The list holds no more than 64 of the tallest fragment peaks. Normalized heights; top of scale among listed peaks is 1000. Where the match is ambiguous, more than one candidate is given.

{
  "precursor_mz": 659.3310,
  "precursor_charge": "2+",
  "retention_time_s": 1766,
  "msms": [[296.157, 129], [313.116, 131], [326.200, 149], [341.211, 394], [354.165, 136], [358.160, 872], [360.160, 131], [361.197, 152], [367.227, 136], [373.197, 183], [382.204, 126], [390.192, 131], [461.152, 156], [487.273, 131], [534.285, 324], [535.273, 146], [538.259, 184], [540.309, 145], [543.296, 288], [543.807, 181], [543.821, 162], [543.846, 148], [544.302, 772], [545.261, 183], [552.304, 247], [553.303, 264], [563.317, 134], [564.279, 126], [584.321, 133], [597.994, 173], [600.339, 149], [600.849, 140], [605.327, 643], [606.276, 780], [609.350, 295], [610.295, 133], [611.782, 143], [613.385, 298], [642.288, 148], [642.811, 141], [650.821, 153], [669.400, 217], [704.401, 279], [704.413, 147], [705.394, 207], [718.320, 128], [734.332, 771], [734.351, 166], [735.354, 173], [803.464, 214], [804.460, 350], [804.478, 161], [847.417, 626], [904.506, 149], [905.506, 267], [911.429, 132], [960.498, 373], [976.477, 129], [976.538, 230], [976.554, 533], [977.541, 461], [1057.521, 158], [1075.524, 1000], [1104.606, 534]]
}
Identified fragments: 390.192 (y3); 606.276 (y5); 734.332 (y6); 847.417 (y7); 960.498 (y8); 1075.524 (y9); 538.259 (y9 2+); 358.160 (b3); 584.321 (b5); 1057.521 (b9); 911.429 (b8-NH3); 650.821 (p-NH3 2+)
Peptide: IEDLLQSEENK (confidence 99%)
Modifications: none
Calculated mass: 1316.6460 Da
Error: +1.1 ppm
Explained intensity: 31%
Backbone bonds with an ion: 7 of 10
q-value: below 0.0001
Protein match: Poly(A)-specific ribonuclease PARN (PARN, O95453)
Taxon: Homo sapiens
Measured neutral mass: 1316.647 Da
Order not shown by the fragments: I1-E2, S7-E8, N10-K11
Likely co-fragmented peptide: VLQATVVAVGSGSK [z=2] - 534.285 (y6); 605.327 (y7); 803.464 (y9); 904.506 (y10)

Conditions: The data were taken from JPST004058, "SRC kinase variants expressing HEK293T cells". In terms of species, the sample is from Homo sapiens. Sample details: strain: HEK293T; material: cell lysate; extract: TiO2 phosphopeptide enrichment. Digest: trypsin.